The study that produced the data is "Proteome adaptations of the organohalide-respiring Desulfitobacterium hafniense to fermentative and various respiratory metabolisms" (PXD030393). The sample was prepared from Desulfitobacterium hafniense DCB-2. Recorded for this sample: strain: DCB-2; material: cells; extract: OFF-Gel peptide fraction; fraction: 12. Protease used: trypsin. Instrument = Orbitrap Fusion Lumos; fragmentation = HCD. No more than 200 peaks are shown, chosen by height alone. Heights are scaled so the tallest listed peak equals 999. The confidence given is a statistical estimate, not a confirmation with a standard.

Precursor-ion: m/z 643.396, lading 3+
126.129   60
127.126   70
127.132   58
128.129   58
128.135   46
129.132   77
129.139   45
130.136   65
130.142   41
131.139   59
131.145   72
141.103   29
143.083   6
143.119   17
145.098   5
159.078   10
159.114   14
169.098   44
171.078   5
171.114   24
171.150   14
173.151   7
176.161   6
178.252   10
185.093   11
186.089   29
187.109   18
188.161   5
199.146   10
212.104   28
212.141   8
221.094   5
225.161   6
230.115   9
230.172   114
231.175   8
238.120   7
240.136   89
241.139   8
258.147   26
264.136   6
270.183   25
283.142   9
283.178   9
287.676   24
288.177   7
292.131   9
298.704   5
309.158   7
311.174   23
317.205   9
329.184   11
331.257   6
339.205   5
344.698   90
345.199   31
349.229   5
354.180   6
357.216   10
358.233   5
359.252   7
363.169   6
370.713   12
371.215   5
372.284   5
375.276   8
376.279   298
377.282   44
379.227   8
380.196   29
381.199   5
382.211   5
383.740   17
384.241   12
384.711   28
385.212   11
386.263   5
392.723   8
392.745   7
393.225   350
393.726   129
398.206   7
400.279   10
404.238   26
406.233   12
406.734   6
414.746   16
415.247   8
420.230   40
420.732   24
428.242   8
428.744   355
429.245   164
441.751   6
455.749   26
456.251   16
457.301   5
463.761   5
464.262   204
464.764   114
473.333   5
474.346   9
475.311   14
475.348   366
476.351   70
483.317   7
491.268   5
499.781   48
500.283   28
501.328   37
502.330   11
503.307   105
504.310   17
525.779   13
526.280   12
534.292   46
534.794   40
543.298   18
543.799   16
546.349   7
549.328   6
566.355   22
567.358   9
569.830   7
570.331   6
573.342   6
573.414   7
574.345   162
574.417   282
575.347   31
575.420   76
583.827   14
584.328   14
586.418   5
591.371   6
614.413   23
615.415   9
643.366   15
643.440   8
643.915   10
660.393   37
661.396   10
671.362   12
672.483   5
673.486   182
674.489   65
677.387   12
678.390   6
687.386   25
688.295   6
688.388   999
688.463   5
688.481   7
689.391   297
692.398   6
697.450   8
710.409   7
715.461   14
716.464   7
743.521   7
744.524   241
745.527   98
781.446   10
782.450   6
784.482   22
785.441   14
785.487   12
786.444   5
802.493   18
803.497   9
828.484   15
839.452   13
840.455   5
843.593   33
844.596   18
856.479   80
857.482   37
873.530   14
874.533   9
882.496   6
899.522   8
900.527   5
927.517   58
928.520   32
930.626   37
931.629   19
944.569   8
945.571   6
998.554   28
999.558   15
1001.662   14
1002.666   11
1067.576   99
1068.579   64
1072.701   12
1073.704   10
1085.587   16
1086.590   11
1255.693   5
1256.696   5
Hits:
1) [+229.1629]-SSVANPAAASVAVVVK[+229.1629]: 99%
Modifications: a TMT 6/10/11-plex tag on the N-terminus and a TMT 6/10/11-plex tag on K16
Calculated mass: 1927.1508 Da
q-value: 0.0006
Precursor neutral mass: 1927.166 Da
Specificity: one end was not made by the enzyme
Order taken from the database: none
Fragment annotation: b5 at 688.388, y2 at 475.348, y1 at 376.279, b5 iso1 at 689.391, y3 at 574.417, y5 at 744.524, y4 at 673.486, b4 at 574.345, whole tag at 230.172, b3 at 503.307, b10-H2O at 1067.576, y5 iso1 at 745.527, int PAA at 240.136, b7 at 856.479, reporter ion at 129.132, y3 iso1 at 575.420, reporter ion at 131.145, reporter ion at 127.126, y2 iso1 at 476.351, y4 iso1 at 674.489, reporter ion at 130.136, b10-H2O iso1 at 1068.579, reporter ion at 126.129, reporter ion at 131.139, reporter ion at 127.132, reporter ion at 128.129, b8 at 927.517, reporter ion at 128.135, reporter ion at 129.139, int PA at 169.098, y1 iso1 at 377.282, reporter ion at 130.142, b7 iso1 at 857.482, a5 at 660.393, y7 at 930.626, y6 at 843.593, b8 iso1 at 928.520, b4 iso1 at 575.347, int PA-CO at 141.103, int AN at 186.089, int NP at 212.104, b9 at 998.554, int SVA at 258.147, b2 at 404.238, int VAV at 270.183, int VA at 171.114, int PAAA at 311.174, y7 iso1 at 931.629, y6 iso1 at 844.596, int SV at 187.109, b3 iso1 at 504.310, int VA-CO at 143.119, b10 at 1085.587, b9 iso1 at 999.558, a7 at 828.484, int VV-CO at 171.150, int SV-CO at 159.114, a3 at 475.311, y8 at 1001.662, b6 at 785.441, b7-NH3 at 839.452, b5-NH3 at 671.362, y9 at 1072.701, y8 iso1 at 1002.666, b10 iso1 at 1086.590, int AASV at 329.184, y9 iso1 at 1073.704, int VV at 199.146, a5 iso1 at 661.396, int AS at 159.078, int SVAV at 357.216, b1 at 317.205, int ANP at 283.142, int AAS at 230.115, int PAA iso1 at 241.139, a8 at 899.522, whole tag iso1 at 231.175, a4 at 546.349, int PAAAS at 398.206, y1-NH3 at 359.252, int ANPA at 354.180, int AA at 143.083, y7-NH3^2+ at 457.301, int VANP at 382.211, b7-NH3 iso1 at 840.455, b6 iso1 at 786.444, b12 iso1 at 1256.696, a8 iso1 at 900.527, b12 at 1255.693